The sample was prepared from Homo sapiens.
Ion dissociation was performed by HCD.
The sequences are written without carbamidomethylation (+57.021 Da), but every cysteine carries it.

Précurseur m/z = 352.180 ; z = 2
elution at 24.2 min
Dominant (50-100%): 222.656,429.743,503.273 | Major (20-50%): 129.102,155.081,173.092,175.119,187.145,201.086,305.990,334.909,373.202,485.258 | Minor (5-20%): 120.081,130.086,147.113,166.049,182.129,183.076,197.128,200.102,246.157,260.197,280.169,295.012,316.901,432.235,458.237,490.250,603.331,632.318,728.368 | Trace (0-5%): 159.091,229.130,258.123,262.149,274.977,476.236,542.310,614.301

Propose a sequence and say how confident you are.
AQ[+0.9840]AWAR
Posterior probability: 0.99

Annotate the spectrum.
503.27 y4; 173.09 a2; 175.12 y1; 201.09 b2; 432.24 y3; 632.32 y5; 246.16 y2; 183.08 b2-H2O; 229.13 y2-NH3; 159.09 imm W

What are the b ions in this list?
b2.

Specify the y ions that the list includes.
y1, y2, y3, y4 and y5.

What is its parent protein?
Protein Shroom1 (SHROOM1, Q2M3G4), residues 676 to 681.